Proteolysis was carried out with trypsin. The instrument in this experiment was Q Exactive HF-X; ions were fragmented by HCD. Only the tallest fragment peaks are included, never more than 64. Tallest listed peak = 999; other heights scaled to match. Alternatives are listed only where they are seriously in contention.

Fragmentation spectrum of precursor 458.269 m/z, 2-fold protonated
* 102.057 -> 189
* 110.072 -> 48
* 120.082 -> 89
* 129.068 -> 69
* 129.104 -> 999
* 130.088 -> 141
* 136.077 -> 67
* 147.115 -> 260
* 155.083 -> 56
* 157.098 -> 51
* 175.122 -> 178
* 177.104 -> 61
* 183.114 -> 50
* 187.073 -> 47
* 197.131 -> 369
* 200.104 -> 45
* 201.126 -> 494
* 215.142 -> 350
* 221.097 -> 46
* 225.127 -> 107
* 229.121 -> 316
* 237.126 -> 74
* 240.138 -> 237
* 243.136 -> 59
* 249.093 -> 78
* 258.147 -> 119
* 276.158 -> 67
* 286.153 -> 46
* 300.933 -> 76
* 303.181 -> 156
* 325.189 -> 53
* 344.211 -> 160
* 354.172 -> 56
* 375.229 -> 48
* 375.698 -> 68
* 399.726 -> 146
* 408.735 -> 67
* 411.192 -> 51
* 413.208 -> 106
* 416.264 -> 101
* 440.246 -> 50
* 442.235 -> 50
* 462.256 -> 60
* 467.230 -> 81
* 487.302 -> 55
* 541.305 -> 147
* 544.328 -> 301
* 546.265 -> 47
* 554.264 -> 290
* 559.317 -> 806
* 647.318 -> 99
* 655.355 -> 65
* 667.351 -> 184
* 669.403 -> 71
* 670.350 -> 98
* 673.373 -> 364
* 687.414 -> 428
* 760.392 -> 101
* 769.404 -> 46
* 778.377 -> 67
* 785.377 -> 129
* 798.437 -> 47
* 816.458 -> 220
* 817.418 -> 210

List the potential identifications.
VEKPSVEK, 99%

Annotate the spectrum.
imm E at 102.057, y1-H2O at 129.104, y1-NH3 at 130.088, y1 at 147.115, a2 at 201.126, b2 at 229.121, y2-H2O at 258.147, y2 at 276.158, y6++ at 344.211, y3 at 375.229, y7-H2O++ at 399.726, y7++ at 408.735, internal PSVE at 413.208, internal EKPS at 442.235, b5 at 541.305, y5 at 559.317, y6-H2O at 669.403, y6 at 687.414, y7 at 816.458